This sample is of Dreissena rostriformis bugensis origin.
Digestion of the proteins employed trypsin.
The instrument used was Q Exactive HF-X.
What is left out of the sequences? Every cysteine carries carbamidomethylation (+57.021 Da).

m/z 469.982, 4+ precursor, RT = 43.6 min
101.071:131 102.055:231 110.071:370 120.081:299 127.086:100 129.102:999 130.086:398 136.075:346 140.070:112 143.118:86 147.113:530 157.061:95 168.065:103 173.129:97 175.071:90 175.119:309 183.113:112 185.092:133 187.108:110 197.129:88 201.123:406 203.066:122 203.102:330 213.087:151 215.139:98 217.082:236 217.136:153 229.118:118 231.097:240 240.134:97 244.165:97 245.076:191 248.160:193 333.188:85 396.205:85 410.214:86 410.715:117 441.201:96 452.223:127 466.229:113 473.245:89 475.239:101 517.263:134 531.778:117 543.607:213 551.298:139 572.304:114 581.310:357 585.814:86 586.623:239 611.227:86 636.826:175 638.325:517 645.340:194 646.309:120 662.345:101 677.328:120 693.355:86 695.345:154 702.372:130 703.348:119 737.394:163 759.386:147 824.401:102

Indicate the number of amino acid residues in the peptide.
Peptide length = 15 residues.

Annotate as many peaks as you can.
* 129.102 = y1-H2O
* 147.113 = y1
* 130.086 = y1-NH3
* 581.310 = y9²⁺
* 203.102 = a2
* 231.097 = b2
* 102.055 = immonium E
* 645.340 = y10²⁺
* 248.160 = y2
* 636.826 = y10-NH3²⁺
* 213.087 = b2-H2O
* 759.386 = y12²⁺
* 517.263 = y8²⁺
* 101.071 = immonium Q
* 572.304 = y9-H2O²⁺
* 693.355 = y11-NH3²⁺

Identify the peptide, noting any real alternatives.
TEEDIQKEREEELTK 99%

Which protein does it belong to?
Coiled-coil domain-containing protein 22 homolog (DPMN_115673, A0A9D4KMD1, Dreissena polymorpha), residues 628 to 642; number of other genes with the same peptide: 1.

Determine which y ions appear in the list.
y1, y2, y8, y9, y10 and y12.

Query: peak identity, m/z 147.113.
m/z 147.113 is y1: the last residue (K), charge 1+.